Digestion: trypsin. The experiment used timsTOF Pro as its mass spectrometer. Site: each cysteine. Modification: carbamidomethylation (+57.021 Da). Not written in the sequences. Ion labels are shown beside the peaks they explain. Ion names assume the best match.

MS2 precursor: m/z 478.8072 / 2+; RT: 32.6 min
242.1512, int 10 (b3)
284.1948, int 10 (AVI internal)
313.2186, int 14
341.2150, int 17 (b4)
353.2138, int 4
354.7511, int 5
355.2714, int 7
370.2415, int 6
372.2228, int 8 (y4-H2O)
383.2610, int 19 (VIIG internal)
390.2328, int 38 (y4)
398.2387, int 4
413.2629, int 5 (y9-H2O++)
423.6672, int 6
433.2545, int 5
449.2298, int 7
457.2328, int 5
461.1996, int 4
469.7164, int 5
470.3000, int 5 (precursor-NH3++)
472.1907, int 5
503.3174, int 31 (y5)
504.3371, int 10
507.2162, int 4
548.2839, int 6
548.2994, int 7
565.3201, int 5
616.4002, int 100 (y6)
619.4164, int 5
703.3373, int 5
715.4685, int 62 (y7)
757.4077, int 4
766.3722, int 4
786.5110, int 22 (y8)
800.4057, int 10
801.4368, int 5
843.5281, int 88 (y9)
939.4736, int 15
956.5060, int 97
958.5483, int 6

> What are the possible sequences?
LGAVIIGVSK (almost certain, 99%)

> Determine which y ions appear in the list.
y4, y5, y6, y7, y8 and y9.